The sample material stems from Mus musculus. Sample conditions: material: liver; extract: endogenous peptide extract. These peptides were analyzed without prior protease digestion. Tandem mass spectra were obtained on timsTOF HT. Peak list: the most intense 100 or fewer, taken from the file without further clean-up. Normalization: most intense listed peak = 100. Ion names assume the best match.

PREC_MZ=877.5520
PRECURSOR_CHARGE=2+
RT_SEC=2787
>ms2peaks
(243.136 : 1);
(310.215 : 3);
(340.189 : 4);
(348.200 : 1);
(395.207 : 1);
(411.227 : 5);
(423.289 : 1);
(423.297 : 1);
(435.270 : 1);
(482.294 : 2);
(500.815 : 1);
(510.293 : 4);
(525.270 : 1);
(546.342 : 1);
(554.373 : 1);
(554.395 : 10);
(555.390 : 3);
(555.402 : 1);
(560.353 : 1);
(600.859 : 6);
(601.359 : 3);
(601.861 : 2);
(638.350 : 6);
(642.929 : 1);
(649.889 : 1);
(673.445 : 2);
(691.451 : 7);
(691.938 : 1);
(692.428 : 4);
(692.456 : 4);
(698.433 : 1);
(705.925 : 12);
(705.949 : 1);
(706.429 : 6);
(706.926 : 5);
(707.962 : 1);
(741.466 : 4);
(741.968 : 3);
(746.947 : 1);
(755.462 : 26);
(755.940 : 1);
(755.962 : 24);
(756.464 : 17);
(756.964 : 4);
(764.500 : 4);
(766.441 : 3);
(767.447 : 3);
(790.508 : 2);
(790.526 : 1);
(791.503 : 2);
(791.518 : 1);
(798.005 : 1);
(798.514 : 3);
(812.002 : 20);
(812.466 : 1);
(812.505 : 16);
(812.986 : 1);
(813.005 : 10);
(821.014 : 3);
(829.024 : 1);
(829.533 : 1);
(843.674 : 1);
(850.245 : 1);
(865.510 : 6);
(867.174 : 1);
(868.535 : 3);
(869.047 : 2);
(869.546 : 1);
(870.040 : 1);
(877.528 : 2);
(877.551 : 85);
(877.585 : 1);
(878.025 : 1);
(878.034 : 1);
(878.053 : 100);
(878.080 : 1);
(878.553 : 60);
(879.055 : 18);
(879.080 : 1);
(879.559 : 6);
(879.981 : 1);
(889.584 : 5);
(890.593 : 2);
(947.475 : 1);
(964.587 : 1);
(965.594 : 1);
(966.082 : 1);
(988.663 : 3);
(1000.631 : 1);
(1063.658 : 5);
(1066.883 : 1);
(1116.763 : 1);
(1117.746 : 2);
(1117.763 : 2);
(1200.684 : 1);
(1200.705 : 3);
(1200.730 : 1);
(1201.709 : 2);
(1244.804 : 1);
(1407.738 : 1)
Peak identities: y5 (554.395), y6 +H (691.451), y7 +V (790.526), y8 +V (889.584), y9 +V (988.663), y10 +K (1116.763), y11 +Q (1244.804), y13^2 +AV (707.962), y14^2 +L (764.500), y15^2 +E (829.024), b3 +PEL (340.189), b4 +A (411.227), b5 +V (510.293), b6 +Q (638.350), b7 +K (766.441), b8 +V (865.510), b9 +V (964.587), b10 +V (1063.658), b11 +H (1200.705), b11^2 (600.859), b13^2 +PL (705.925), b14^2 +V (755.462), b15^2 +L (812.002), b14-NH3^2 (746.947), a5 (482.294), prec-H2O^2 (868.535), prec^2 (877.551), int(EL) (243.136), int(PLV) (310.215), int(PLVL) (423.297), int(VVVH) (435.270), y5 iso1 (555.402), b11^2 iso1 (601.359), b11^2 iso2 (601.861), y6 iso1 (692.456), b13^2 iso1 (706.429), b13^2 iso2 (706.926), b14^2 iso1 (755.962), b14^2 iso2 (756.464), b14^2 iso3 (756.964), b7 iso1 (767.447), b15^2 iso1 (812.505), b15^2 iso2 (813.005), y15^2 iso1 (829.533), y8 iso1 (890.593), b9 iso1 (965.594), y10 iso1 (1117.763), b11 iso1 (1201.709)
Suggested sequence: PELAVQKVVVHPLVLL (prob. 99%)
Modified residues: none
Calculated mass: 1753.0866 Da
Error: +1.6 ppm
Share of listed intensity explained: 57%
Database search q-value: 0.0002
Precursor neutral mass: 1753.089 Da
Stretches of unproven order: P12-L13